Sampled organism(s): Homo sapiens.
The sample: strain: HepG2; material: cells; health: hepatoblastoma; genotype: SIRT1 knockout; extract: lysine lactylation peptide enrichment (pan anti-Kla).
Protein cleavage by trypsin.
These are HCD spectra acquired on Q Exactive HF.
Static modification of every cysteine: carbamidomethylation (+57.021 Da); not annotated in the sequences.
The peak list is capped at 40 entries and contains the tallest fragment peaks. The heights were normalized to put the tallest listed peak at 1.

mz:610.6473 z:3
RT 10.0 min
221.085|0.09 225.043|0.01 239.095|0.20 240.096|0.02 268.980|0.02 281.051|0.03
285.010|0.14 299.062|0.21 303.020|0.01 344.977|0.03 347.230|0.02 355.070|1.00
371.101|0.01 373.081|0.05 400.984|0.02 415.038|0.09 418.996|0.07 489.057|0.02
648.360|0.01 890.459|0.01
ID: KKPNEDEVNQDSVK[Lactyl]K [very low, 35%]; alternatively KKPNEDEVNQDSVKK[Lactyl] [very low, 5%]
The peaks do not settle the modification site.
Neutral mass: 1828.920 Da
Labelled peaks (top candidate):
ion	m/z
y2	347.230
y5	648.360
y7	890.459